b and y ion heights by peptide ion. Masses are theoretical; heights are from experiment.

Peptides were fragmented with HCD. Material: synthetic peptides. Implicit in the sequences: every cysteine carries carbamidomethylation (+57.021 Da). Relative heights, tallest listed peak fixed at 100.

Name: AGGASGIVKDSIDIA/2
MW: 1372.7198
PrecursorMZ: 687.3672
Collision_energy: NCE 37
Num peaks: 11
129.066 28 b2
186.087 100 b3
203.139 34 y2
257.124 28 b4
344.156 14 b5
401.178 14 b6
514.262 33 b7
613.330 18 b8
856.452 21 b10
943.484 22 b11
1171.595 56 b13

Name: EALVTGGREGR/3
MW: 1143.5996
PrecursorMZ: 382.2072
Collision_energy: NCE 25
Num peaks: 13
175.119 3 y1
201.087 3 b2
232.140 3 y2
287.656 1 y5^2
314.171 1 b3
316.167 17 y6^2
361.183 1 y3
366.691 100 y7^2
416.225 60 y8^2
472.767 31 y9^2
508.286 5 y10^2
517.284 2 y4
732.375 1 y7

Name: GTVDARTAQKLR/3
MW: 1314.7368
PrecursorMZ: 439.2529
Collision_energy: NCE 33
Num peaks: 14
159.076 10 b2
175.119 12 y1
288.203 3 y2
416.298 4 y3
436.775 2 y7^2
472.293 99 y8^2
529.807 100 y9^2
544.357 4 y4
571.320 4 b11^2
579.341 58 y10^2
615.394 3 y5
629.865 1 y11^2
716.441 6 y6
772.395 1 b8

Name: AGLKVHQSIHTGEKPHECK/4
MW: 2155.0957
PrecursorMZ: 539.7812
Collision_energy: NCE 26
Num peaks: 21
129.066 30 b2
307.143 40 y2
335.652 24 y5^2
367.719 56 b7^2
399.700 29 y6^2
408.193 28 y10^3
411.235 55 b8^2
492.732 42 y8^2
496.276 33 b14^3
517.584 51 y13^3
543.256 53 y9^2
563.271 72 y14^3
596.293 59 y15^3
606.372 27 b6
611.785 100 y10^2
617.327 93 b17^3
638.992 40 y16^3
670.298 31 y5
676.686 46 y17^3
695.693 27 y18^3
743.910 31 b14^2

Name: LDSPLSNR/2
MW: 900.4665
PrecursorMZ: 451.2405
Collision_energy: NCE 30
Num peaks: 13
175.119 6 y1
229.118 66 b2
245.143 2 y4^2
289.162 6 y2
293.669 82 y5^2
316.150 11 b3
337.185 26 y6^2
376.194 51 y3
413.203 1 b4
489.278 54 y4
586.331 100 y5
673.363 100 y6
788.390 55 y7

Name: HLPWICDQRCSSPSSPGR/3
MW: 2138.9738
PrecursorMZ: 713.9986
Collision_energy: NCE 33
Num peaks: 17
175.119 2 y1
251.150 34 b2
329.193 2 y3
416.225 1 y4
600.310 2 y6
609.786 17 y11^2
667.299 1 y12^2
687.342 1 y7
747.315 4 y13^2
774.374 1 y8
803.857 5 y14^2
896.896 5 y15^2
922.424 1 b7
934.405 2 y9
945.423 100 y16^2
1001.965 4 y17^2
1218.564 1 y11

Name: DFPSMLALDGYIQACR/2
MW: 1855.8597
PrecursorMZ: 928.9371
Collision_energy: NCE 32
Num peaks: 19
175.119 13 y1
263.103 6 b2
335.150 11 y2
360.155 7 b3
406.187 18 y3
534.245 20 y4
647.329 15 y5
691.312 7 b6
797.889 5 y14^2
810.393 7 y6
867.414 87 y7
982.441 76 y8
1095.525 62 y9
1166.562 100 y10
1279.646 39 y11
1323.629 6 b12
1410.687 15 y12
1497.719 13 y13
1594.772 9 y14

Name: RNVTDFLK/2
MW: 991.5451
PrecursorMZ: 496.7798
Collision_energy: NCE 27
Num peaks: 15
147.113 66 y1
260.197 19 y2
271.151 1 b2
293.651 2 b5^2
367.185 3 b6^2
370.220 3 b3
407.265 50 y3
423.727 1 b7^2
471.267 3 b4
522.292 1 y4
586.294 100 b5
623.340 1 y5
733.363 85 b6
836.451 3 y7
846.447 91 b7

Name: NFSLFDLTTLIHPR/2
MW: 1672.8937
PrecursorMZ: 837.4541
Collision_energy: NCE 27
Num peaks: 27
175.119 8 y1
262.119 83 b2
272.172 85 y2
349.151 30 b3
409.231 88 y3
462.235 11 b4
475.793 2 y8^2
522.315 32 y4
533.306 2 y9^2
606.840 10 y10^2
609.303 8 b5
635.399 22 y5
663.382 12 y11^2
706.898 36 y12^2
724.330 15 b6
736.446 40 y6
780.433 10 y13^2
938.462 5 b8
950.578 43 y8
1039.510 2 b9
1065.605 77 y9
1152.594 6 b10
1212.674 100 y10
1265.678 8 b11
1325.758 26 y11
1402.737 19 b12
1412.790 40 y12

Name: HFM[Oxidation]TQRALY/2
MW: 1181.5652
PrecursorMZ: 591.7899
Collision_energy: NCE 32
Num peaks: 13
182.081 21 y1
285.135 100 b2
295.165 5 y2
409.192 16 b6^2
444.711 23 b7^2
501.253 68 b8^2
522.303 4 y4
523.260 5 y8^2
650.362 18 y5
751.410 44 y6
898.445 56 y7
1001.499 7 b8
1045.514 52 y8

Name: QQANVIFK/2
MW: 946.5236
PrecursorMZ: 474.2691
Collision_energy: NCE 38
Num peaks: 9
147.113 73 y1
257.124 6 b2
294.181 100 y2
407.265 30 y3
506.334 11 y4
541.273 3 b5
620.377 13 y5
691.414 25 y6
819.472 4 y7

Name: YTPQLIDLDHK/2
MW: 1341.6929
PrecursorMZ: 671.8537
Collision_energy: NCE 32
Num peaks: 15
147.113 7 y1
265.118 17 b2
284.172 37 y2
399.199 6 y3
490.230 1 b4
491.272 3 y8^2
512.283 14 y4
539.798 100 y9^2
590.322 8 y10^2
603.314 1 b5
627.310 21 y5
740.394 28 y6
853.478 46 y7
981.536 10 y8
1078.589 44 y9

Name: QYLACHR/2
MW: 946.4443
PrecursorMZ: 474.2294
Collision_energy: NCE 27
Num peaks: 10
175.119 43 y1
272.126 7 y4^2
292.129 9 b2
312.178 21 y2
328.668 37 y5^2
405.213 6 b3
472.209 42 y3
543.246 100 y4
656.330 100 y5
819.393 21 y6